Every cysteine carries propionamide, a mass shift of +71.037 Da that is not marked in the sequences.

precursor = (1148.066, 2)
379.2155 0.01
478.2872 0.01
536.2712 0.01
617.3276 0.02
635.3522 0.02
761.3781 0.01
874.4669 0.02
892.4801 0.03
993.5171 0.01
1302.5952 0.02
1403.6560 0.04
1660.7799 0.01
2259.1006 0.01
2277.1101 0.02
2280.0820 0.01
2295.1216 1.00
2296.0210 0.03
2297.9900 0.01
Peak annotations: 379.2155 is y3 +FGR; 1302.5952 is y12; 1403.6560 is y13 +T; 1660.7799 is y16 +GSI; 536.2712 is b5; 635.3522 is b6 +V; 892.4801 is b9 +GSI; 993.5171 is b10 +T; 617.3276 is b6-H2O; 761.3781 is b8-H2O; 874.4669 is b9-H2O; 2295.1216 is precursor
Match: LSFTSVGSITSGYSQSSQVFGR
Match confidence: 0.60
Could also be: other (prob. 0.40)
Neutral mass: 2294.117 Da

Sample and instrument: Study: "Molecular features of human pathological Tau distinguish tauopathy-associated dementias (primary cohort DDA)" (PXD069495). Source organism: Homo sapiens. Sample conditions: material: cerebral cortex; clinical group: chronic traumatic encephalopathy; extract: sarkosyl-insoluble fraction. The protein sample was treated with trypsin for digestion. Recorded on timsTOF Pro.